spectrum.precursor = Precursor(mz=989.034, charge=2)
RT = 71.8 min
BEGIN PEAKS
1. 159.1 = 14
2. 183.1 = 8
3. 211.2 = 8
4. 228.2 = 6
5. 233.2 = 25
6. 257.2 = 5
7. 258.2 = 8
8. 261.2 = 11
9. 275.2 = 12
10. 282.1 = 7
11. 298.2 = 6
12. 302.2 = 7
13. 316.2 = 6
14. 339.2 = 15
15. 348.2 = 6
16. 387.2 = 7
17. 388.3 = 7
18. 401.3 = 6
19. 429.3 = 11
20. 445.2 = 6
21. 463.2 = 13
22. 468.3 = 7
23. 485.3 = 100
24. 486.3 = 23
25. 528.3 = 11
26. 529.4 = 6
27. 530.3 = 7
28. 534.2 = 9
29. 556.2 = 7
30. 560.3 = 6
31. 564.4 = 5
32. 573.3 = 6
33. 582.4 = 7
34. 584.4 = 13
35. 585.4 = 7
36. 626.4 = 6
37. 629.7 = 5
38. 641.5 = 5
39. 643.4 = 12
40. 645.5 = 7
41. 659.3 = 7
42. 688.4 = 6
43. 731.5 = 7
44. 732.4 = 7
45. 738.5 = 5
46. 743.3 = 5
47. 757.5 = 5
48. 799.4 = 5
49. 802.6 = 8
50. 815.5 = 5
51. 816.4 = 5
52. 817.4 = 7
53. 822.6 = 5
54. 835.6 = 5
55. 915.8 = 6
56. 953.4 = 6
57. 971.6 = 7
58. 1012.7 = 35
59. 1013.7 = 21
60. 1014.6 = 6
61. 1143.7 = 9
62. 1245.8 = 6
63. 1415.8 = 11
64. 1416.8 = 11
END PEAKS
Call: FLSDVGNTMPIAFVPLQK
Chance of being right: 99%
Molecular formula: C92H145N21O25S; Organism: Trypanosoma brucei; Observed mass: 1976.053 Da; Order not shown by the fragments: F1-L2, G6-T8, P10-I11, Q17-K18
Marked peaks:
BEGIN PEAKS
1. 159.1 = 14 "?"
2. 183.1 = 8 "?"
3. 211.2 = 8 "?"
4. 228.2 = 6 "?"
5. 233.2 = 25 "a2"
6. 257.2 = 5 "y2-H2O"
7. 258.2 = 8 "y2-NH3"
8. 261.2 = 11 "b2"
9. 275.2 = 12 "y2"
10. 282.1 = 7 "?"
11. 298.2 = 6 "?"
12. 302.2 = 7 "?"
13. 316.2 = 6 "?"
14. 339.2 = 15 "?"
15. 348.2 = 6 "b3"
16. 387.2 = 7 "?"
17. 388.3 = 7 "y3"
18. 401.3 = 6 "?"
19. 429.3 = 11 "?"
20. 445.2 = 6 "b4-H2O"
21. 463.2 = 13 "b4"
22. 468.3 = 7 "y4-NH3"
23. 485.3 = 100 "y4"
24. 486.3 = 23 "y4 isotope"
25. 528.3 = 11 "?"
26. 529.4 = 6 "?"
27. 530.3 = 7 "?"
28. 534.2 = 9 "a5"
29. 556.2 = 7 "?"
30. 560.3 = 6 "?"
31. 564.4 = 5 "?"
32. 573.3 = 6 "?"
33. 582.4 = 7 "?"
34. 584.4 = 13 "y5"
35. 585.4 = 7 "?"
36. 626.4 = 6 "?"
37. 629.7 = 5 "?"
38. 641.5 = 5 "?"
39. 643.4 = 12 "?"
40. 645.5 = 7 "?"
41. 659.3 = 7 "?"
42. 688.4 = 6 "?"
43. 731.5 = 7 "y6"
44. 732.4 = 7 "?"
45. 738.5 = 5 "?"
46. 743.3 = 5 "?"
47. 757.5 = 5 "?"
48. 799.4 = 5 "?"
49. 802.6 = 8 "y7"
50. 815.5 = 5 "y15++"
51. 816.4 = 5 "?"
52. 817.4 = 7 "b8-NH3"
53. 822.6 = 5 "?"
54. 835.6 = 5 "?"
55. 915.8 = 6 "?"
56. 953.4 = 6 "?"
57. 971.6 = 7 "?"
58. 1012.7 = 35 "y9"
59. 1013.7 = 21 "y9 isotope"
60. 1014.6 = 6 "?"
61. 1143.7 = 9 "y10"
62. 1245.8 = 6 "?"
63. 1415.8 = 11 "y13"
64. 1416.8 = 11 "y13 isotope"
END PEAKS

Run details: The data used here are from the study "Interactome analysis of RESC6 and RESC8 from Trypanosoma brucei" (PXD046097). Origin (species): Trypanosoma brucei. The study asks how the organizer protein RESC14 shapes protein interactions within the RNA editing substrate binding complex in Trypanosoma brucei mitochondria. RESC6 and RESC8 were TurboID-tagged in a RESC14 RNAi background, biotinylated mitochondrial proteins were pulled down with streptavidin, and the parental 29-13 cells served as the negative control. Recorded for this sample: strain: procyclic form 29-13; material: mitochondrial extract; extract: streptavidin pulldown of biotinylated proteins; genotype: RESC8-TurboID, RESC14 RNAi. Protein digestion was performed with trypsin. Precursors were fragmented using HCD; instrument: Orbitrap Fusion Lumos. Low-resolution MS/MS; allow 0.5 m/z on fragment masses.